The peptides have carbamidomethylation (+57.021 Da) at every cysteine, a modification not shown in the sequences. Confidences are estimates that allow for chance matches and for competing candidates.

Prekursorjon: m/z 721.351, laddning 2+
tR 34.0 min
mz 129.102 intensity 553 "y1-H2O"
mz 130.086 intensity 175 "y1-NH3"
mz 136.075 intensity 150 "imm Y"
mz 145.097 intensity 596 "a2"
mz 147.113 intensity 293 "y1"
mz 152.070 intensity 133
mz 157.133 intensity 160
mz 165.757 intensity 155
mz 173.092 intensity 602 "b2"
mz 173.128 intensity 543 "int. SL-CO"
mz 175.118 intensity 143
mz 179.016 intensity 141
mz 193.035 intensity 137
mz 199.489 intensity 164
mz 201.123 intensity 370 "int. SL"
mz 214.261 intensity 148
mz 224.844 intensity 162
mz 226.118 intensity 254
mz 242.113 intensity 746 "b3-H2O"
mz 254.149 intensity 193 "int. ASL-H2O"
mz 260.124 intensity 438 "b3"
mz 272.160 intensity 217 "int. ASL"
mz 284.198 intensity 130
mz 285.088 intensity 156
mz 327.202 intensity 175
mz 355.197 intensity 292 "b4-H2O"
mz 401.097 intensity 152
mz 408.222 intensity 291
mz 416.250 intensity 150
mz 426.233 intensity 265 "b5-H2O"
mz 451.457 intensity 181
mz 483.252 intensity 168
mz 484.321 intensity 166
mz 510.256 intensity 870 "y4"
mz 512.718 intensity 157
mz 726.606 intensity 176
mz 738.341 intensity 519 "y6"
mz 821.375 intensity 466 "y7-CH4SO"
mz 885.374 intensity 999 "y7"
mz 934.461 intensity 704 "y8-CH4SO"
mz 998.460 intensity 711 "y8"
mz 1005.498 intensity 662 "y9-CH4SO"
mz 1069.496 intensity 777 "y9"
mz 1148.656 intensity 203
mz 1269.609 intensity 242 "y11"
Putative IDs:
* TASLAIM[Oxidation]NNP[Oxidation]SYK (70%)
Measured neutral mass: 1440.687 Da

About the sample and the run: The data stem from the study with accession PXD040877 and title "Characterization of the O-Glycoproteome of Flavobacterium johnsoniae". In terms of species, the sample is from Flavobacterium johnsoniae UW101. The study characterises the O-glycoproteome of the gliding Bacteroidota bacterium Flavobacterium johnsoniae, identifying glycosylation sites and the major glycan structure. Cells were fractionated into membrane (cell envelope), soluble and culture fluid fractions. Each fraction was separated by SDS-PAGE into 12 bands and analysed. Conditions of this sample: strain: UW101; extract: SDS-PAGE gel bands, trypsin digest. The peptides come from proteins digested with trypsin. The experiment used Orbitrap Fusion Lumos as its mass spectrometer.